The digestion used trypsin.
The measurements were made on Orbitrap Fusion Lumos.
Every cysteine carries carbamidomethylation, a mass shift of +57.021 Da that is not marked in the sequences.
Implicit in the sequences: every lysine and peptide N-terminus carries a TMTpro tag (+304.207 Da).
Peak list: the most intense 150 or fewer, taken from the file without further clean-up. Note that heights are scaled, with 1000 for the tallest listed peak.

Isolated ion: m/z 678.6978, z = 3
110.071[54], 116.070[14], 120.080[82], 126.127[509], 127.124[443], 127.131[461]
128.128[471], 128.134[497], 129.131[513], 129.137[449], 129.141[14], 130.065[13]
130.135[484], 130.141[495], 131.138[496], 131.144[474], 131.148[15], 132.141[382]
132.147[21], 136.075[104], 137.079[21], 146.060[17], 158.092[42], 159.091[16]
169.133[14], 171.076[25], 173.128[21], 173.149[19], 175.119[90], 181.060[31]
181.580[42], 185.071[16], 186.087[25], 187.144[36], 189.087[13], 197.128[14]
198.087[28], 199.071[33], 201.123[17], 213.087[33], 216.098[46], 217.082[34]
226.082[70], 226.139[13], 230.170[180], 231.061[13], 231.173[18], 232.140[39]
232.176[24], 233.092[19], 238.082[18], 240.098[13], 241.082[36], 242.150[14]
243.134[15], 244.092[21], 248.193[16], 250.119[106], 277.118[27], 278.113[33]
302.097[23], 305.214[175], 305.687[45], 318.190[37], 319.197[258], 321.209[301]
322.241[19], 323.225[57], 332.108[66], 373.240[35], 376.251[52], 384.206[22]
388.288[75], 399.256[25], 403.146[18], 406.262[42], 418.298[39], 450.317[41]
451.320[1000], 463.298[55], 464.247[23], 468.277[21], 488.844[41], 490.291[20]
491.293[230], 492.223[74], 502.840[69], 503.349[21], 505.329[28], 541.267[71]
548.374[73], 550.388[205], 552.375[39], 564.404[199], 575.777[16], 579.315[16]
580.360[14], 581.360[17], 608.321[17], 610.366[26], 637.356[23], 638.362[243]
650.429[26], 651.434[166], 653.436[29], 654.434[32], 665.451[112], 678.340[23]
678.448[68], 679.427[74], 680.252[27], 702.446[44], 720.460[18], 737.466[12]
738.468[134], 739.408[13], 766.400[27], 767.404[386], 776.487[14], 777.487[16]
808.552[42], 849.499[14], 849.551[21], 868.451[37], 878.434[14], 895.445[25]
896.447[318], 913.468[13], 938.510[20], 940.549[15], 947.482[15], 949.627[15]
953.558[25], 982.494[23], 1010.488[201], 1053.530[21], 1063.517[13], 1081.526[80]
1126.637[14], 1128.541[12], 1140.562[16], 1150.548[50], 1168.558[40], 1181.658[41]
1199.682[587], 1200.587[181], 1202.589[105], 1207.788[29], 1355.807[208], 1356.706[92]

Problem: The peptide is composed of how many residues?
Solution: Its length is 12 residues.

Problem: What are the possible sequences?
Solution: WFEENASQSTVK
Confidence: 99%
Other possibilities: none found

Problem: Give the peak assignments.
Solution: y1 at 451.32, y2 at 550.39, y3 at 651.43, y4 at 738.47, y6 at 953.56, b1 at 491.29, b2 at 638.36, b3 at 767.40, b4 at 896.45, b5 at 1010.49, b6 at 1081.53, b7 at 1168.56, y4-H2O at 720.46, y5-NH3 at 849.50, y6-H2O++ at 468.28, b4-H2O at 878.43, b6-H2O at 1063.52, b7-H2O at 1150.55, a1 at 463.30, a2 at 610.37, a3 at 739.41, a4 at 868.45, a5 at 982.49, a6 at 1053.53, a7 at 1140.56, imm. F at 120.08, imm. W at 159.09, whole tag at 305.21, reporter ion at 126.13, reporter ion at 127.12, reporter ion at 127.13, reporter ion at 128.13, reporter ion at 128.13, reporter ion at 129.13, reporter ion at 129.14, reporter ion at 129.14, reporter ion at 130.14, reporter ion at 130.14, reporter ion at 131.14, reporter ion at 131.14, reporter ion at 131.15, reporter ion at 132.14, reporter ion at 132.15

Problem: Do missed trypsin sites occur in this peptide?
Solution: Count: 0.

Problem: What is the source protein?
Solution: Interleukin enhancer-binding factor 2 (Ilf2, Q9CXY6), residues 210 to 221.

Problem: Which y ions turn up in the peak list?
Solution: y1, y2, y3, y4 and y6.